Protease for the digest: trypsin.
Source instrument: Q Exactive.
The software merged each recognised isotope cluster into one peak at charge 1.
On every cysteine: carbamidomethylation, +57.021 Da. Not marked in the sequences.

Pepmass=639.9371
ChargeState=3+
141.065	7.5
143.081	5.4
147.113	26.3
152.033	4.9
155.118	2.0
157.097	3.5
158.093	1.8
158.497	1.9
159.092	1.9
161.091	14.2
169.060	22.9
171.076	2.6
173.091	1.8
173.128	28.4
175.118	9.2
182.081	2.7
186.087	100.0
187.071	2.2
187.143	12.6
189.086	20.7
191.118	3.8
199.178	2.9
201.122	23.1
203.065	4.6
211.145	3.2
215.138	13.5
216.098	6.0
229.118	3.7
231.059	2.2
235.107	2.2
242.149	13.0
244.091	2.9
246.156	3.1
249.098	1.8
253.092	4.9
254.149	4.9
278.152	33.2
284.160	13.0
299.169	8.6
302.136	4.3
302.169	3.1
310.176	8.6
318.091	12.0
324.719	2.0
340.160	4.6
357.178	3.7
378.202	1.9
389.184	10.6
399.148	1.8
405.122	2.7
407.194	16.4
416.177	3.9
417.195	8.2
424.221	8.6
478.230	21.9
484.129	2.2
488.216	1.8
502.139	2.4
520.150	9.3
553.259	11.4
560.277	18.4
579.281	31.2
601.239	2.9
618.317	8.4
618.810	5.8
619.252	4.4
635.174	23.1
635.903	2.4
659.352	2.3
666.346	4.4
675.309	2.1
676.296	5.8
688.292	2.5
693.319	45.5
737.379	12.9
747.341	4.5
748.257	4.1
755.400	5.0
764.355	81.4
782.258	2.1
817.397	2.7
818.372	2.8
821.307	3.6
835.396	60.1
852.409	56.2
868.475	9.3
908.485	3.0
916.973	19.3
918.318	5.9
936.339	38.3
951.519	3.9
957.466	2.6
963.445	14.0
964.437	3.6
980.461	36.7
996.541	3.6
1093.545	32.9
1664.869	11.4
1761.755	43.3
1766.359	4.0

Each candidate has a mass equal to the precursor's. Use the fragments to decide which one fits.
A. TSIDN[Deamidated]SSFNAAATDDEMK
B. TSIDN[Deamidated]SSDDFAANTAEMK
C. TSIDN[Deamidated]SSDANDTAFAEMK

Best fit: B

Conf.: 0.95
Matched peaks:
  147.113 y1
  278.152 y2
  407.194 y3
  478.230 y4
  579.281 y5
  693.319 y6
  764.355 y7
  835.396 y8
  189.086 b2
  302.169 b3
  417.195 b4
  619.252 b6
  821.307 b8
  936.339 b9
  389.184 y3-H2O
  675.309 y6-H2O
  676.296 y6-NH3
  747.341 y7-NH3
  818.372 y8-NH3
  964.437 y9-H2O
  171.076 b2-H2O
  284.160 b3-H2O
  601.239 b6-H2O
  918.318 b9-H2O
  161.091 a2
  318.091 int. DN[Deamidated]S
  405.122 int. DN[Deamidated]SS
  416.177 int. NTAE